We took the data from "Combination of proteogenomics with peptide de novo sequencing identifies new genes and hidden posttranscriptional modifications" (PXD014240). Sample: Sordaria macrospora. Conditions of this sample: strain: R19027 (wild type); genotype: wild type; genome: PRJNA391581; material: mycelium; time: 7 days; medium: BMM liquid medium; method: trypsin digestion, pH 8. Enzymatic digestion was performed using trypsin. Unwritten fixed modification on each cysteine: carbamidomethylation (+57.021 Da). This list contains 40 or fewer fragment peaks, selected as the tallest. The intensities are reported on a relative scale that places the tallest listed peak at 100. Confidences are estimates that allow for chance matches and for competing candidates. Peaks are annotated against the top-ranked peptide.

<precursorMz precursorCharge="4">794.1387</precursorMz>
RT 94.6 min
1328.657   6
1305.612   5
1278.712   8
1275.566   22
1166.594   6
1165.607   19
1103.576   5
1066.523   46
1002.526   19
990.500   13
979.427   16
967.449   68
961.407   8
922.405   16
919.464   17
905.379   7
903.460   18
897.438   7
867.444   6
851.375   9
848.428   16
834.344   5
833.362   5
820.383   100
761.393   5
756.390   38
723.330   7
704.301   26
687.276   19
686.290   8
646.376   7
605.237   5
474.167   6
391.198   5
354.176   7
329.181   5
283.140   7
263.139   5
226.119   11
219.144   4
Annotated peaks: 226.119 -> PQ internal, 263.139 -> YV internal, 283.140 -> GPQ internal, 329.181 -> TVQ internal, 354.176 -> AGPQ internal, 391.198 -> VQY internal, 474.167 -> b5-NH3, 605.237 -> b6, 686.290 -> b7-H2O, 687.276 -> b7-NH3, 704.301 -> b7, 723.330 -> y6, 756.390 -> y7-CH4SO, 820.383 -> y7, 833.362 -> b8-H2O, 834.344 -> b8-NH3, 851.375 -> b8, 903.460 -> y8-CH4SO, 905.379 -> b9-NH3, 922.405 -> b9, 961.407 -> b10-H2O, 967.449 -> y8, 979.427 -> b10, 1002.526 -> y9-CH4SO, 1066.523 -> y9, 1165.607 -> y10, 1275.566 -> b13, 1328.657 -> y11
Putative IDs:
1. AGTNM(ox)NVFAGPQALETVQYVVFPNM(ox)DSLK	90%
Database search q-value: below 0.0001
Protein match: DUF1760-domain-containing protein (SMACR_06706, A0A8S8ZS71)
Organism: Sordaria macrospora
Order taken from the database: A1-N6, P11-A13, L14-Q18, N24-K29